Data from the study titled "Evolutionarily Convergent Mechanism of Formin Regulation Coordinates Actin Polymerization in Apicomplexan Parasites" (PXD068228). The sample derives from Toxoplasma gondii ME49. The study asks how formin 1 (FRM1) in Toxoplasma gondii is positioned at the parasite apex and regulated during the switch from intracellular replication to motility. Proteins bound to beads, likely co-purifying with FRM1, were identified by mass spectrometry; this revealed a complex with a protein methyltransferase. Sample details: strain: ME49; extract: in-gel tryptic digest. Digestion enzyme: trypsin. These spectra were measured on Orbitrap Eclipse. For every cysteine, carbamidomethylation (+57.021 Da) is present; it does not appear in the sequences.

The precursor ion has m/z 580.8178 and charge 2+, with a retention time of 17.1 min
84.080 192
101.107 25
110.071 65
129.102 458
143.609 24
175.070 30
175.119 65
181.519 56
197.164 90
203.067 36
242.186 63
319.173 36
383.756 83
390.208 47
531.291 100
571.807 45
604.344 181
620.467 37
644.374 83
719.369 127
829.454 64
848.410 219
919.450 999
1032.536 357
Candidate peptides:
* KIAEDTLASGR [99%]
Precursor error: +1.2 ppm
Explained intensity: 68%
From protein: Citrate synthase (TGME49_268890, S8GIJ1)
Protein's organism: Toxoplasma gondii
What each peak is:
84.080 192 immonium K-NH3
101.107 25 a1
110.071 65 ?
129.102 458 ?
143.609 24 ?
175.070 30 ?
175.119 65 y1
181.519 56 ?
197.164 90 ?
203.067 36 ?
242.186 63 b2
319.173 36 y3
383.756 83 ?
390.208 47 y4
531.291 100 ?
571.807 45 prec-H2O++
604.344 181 y6
620.467 37 ?
644.374 83 ?
719.369 127 y7
829.454 64 ?
848.410 219 y8
919.450 999 y9
1032.536 357 y10